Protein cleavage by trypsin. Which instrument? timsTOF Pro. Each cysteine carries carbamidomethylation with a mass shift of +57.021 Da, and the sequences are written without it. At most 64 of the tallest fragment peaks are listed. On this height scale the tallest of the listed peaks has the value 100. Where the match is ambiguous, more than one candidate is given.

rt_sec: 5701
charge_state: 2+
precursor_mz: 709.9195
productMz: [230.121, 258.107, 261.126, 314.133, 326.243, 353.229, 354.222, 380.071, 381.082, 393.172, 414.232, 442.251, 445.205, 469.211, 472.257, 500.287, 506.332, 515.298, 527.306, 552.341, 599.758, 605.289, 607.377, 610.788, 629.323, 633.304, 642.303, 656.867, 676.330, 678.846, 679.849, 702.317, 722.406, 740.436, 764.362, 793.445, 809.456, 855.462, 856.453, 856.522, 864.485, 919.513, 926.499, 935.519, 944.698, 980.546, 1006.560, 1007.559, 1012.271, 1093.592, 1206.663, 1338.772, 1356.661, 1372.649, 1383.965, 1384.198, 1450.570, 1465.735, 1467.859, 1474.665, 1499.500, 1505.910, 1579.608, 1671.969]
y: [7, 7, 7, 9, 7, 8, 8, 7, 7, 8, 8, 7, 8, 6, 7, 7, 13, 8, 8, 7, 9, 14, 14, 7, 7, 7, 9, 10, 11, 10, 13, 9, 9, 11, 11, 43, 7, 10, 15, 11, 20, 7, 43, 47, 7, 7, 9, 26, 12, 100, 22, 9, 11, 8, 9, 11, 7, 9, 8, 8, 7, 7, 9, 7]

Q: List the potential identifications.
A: VLISAAAADTFVLK
Chance of being right: 99%

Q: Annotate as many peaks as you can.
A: 258.107 [int AAD]; 326.243 [b3]; 506.332 [y4]; 607.377 [y5]; 722.406 [y6]; 793.445 [y7]; 864.485 [y8]; 935.519 [y9]; 1006.560 [y10]; 1093.592 [y11]; 1206.663 [y12]

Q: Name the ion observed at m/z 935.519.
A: At m/z 935.519 the ion is y9, which denotes the last 9 residues (AAADTFVLK), charge 1+.

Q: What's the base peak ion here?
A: You are looking at y11 at m/z 1093.592, which corresponds to the last 11 residues (SAAAADTFVLK), charge 1+.